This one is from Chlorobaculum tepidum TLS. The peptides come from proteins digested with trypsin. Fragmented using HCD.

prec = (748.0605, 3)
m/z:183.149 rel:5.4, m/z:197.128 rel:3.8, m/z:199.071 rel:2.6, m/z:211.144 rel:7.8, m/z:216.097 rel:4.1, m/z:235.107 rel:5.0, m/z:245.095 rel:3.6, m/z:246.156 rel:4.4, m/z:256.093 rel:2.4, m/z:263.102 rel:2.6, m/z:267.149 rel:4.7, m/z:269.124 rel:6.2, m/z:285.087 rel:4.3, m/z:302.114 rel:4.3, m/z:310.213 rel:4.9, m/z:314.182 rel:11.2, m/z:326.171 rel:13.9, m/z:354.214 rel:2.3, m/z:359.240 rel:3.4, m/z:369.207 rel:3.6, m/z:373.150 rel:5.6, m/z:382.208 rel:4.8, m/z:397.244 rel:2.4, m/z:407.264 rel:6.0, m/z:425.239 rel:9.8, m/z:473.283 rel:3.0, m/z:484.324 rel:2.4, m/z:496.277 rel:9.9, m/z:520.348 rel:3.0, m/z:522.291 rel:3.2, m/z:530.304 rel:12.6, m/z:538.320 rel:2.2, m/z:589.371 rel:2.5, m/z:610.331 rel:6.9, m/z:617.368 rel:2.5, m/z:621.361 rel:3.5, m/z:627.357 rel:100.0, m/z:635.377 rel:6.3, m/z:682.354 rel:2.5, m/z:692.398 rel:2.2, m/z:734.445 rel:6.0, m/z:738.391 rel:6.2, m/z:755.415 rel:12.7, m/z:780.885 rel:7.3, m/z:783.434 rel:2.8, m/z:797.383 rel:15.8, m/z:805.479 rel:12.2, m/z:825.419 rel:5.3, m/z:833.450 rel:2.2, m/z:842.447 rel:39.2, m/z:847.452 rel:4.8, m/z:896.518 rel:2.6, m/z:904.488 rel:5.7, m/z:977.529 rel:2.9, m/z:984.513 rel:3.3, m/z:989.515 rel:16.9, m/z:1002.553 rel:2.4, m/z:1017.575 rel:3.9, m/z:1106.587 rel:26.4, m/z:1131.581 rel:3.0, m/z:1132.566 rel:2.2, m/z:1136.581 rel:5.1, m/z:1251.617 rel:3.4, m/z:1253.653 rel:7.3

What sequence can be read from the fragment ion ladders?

The precursor at m/z 748.0605 with charge 3+ has a neutral mass of 2241.160 Da.

We read the y series from the C-terminus, starting from water plus a proton (19.018):
y2 246.156: +227.138 = a gap, perhaps A + R, or L/I + N, or Q + V
y3 359.240: +113.084 = L/I
y4 473.283: +114.043 = N
y5 530.304: +57.021 = G
y6 627.357: +97.053 = P
y7 755.415: +128.058 = Q
y8 842.447: +87.032 = S
y9 989.515: +147.068 = F
y10 1136.581: +147.066 = F
y11 1251.617: +115.036 = D
Remainder from the last y ion to MH+: 990.55 = a gap that this step does not resolve

Stepping through the b ions from the N-terminus, beginning from a proton (1.007):
b2 211.144: +210.137 = a gap, perhaps L/I + P
b3 310.213: +99.069 = V
b4 407.264: +97.051 = P
b5 520.348: +113.084 = L/I
b6 635.377: +115.029 = D
b7 734.445: +99.068 = V
b8 805.479: +71.034 = A
b10 1106.587: +301.108 = a gap, perhaps D + W
b11 1253.653: +147.066 = F

Across the two ladders, b 805.479 to the complement of y 1251.617: 186.08 = W

So far the sequence reads <210.137>VPLDVAWDFFSQPGNL<227.138>, with masses in place of the unread parts. Mass does not tell L from I, so L stands for either.

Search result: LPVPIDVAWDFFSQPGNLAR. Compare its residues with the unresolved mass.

Gap 210.137 -> LP (210.137)
Gap 227.138 -> AR (227.138)
Total: 2241.158 Da calculated, 2241.160 Da from the precursor.

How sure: 99%
Assigned peaks: 627.357 is y6, 842.447 is y8, 1106.587 is b10, 989.515 is y9, 326.171 is internal PID, 755.415 is y7, 530.304 is y5, 805.479 is b8, 314.182 is y6++, 496.277 is internal PIDVA, 425.239 is internal VPID, 211.144 is b2, 1253.653 is b11, 610.331 is y6-NH3, 635.377 is b6, 269.124 is internal PGN, 738.391 is y7-NH3, 734.445 is b7, 407.264 is b4, 373.150 is internal AWD, 183.149 is a2, 825.419 is y8-NH3, 1136.581 is y10, 235.107 is internal FS, 310.213 is b3, 382.208 is internal PGNL, 246.156 is y2, 302.114 is internal WD, 216.097 is internal SQ, 197.128 is internal PV, 621.361 is internal PVPIDV, 359.240 is y3, 1251.617 is y11, 522.291 is internal PVPID, 473.283 is y4, 520.348 is b5, 263.102 is internal DF, 682.354 is internal PIDVAW, 617.368 is b6-H2O